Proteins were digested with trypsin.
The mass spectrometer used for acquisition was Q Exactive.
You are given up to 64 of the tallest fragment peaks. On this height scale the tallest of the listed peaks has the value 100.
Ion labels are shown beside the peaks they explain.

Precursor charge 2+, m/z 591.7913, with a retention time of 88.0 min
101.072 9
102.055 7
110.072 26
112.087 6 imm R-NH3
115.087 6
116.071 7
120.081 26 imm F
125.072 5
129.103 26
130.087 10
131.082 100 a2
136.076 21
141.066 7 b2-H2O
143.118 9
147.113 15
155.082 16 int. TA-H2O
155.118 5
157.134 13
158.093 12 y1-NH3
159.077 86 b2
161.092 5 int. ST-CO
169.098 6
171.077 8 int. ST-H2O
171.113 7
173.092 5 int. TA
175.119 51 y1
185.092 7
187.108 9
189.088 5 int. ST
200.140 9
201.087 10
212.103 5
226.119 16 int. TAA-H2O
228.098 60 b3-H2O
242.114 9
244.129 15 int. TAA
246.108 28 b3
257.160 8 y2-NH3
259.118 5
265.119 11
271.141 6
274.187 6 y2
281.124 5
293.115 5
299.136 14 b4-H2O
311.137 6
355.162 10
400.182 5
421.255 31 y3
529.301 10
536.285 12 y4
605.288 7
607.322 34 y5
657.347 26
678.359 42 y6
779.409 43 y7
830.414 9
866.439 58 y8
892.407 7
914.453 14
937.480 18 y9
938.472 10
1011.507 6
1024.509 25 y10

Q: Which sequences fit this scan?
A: {"SASASTAADFVR": "very high"}

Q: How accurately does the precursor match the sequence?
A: The calculated m/z comes out at 591.7911, for an error of +0.3 ppm.

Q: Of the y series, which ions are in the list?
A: y1, y2, y3, y4, y5, y6, y7, y8, y9 and y10.

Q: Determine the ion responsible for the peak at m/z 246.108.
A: m/z 246.108 corresponds to b3, i.e. the first 3 residues (SAS), charge 1+.

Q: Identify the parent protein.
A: Orotate phosphoribosyltransferase (pyrE, Q7WEU9), residues 2 to 13.